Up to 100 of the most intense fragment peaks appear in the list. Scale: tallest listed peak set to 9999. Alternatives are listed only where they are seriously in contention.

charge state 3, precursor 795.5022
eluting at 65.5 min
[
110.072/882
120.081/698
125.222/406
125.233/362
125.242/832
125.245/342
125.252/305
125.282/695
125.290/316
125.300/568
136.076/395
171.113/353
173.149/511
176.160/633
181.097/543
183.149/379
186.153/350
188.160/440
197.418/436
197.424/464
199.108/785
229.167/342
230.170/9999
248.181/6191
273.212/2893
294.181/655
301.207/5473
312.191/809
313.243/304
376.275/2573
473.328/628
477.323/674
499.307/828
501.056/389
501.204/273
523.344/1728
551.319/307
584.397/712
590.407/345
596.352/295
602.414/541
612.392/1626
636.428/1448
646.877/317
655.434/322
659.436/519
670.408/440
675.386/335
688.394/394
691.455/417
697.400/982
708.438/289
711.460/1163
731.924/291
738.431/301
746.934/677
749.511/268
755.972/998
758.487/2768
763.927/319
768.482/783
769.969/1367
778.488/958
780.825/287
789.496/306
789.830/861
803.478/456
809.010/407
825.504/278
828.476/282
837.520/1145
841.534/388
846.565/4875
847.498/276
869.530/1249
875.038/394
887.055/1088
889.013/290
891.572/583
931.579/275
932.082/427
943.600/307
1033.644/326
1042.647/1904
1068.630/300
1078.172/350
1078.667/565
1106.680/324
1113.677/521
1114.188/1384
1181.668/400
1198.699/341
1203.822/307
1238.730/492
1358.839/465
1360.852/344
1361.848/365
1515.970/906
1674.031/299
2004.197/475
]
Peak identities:
F immonium	120.081
internal-PT-CO	171.113
internal-PT-H2O	181.097
internal-PT	199.108
cleaved tag	230.170
a1	273.212
internal-PTI-H2O	294.181
b1	301.207
internal-PTI	312.191
y1	376.275
b3	499.307
y2	523.344
a4	584.397
y6 2+	602.414
b4	612.392
y3	636.428
y7 2+	659.436
internal-PTNK(tmt)	670.408
b5	711.460
y4	749.511
y9 2+	758.487
b6	768.482
b11 2+	769.969
precursor-H2O 3+	789.496
precursor-NH3 3+	789.830
y10 2+	809.010
y11 2+	837.520
a7	841.534
y5	846.565
b7	869.530
b13 2+	875.038
y12 2+	887.055
b14 2+	931.579
b14 2+ isotope	932.082
y13 2+	943.600
y15-H2O 2+	1033.644
y15 2+	1042.647
b10	1181.668
y6	1203.822
y9	1515.970
y11	1674.031
Suggested sequence: (tmt)-APTIVGTPTNK(tmt)PILFK(tmt)
Probability correct: 0.99
Modified residues: a TMT 6/10/11-plex tag on the N-terminus, a TMT 6/10/11-plex tag on K11 and a TMT 6/10/11-plex tag on K16 | Share of listed intensity explained: 62% | Bond coverage: 13 of 15 | Source protein: Dolichyl-diphosphooligosaccharide--protein glycosyltransferase 48 kDa subunit (ddost, A0A8C5D0P9) | Protein positions: 192-207 | Neutral mass: 2383.485 Da | Order not shown by the fragments: P2-T3, P8-T9

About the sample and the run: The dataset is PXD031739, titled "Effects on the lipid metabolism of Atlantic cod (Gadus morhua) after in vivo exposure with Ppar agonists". The sample was taken from Gadus morhua. Liver lysed in urea, trypsin digested, TMT 10-plex labelled, high-pH reversed-phase fractionated into 8 fractions, 2-hour nano-LC gradient, Q Exactive HF. Experimental condition: material: liver. Digested with trypsin. Frag. method: HCD.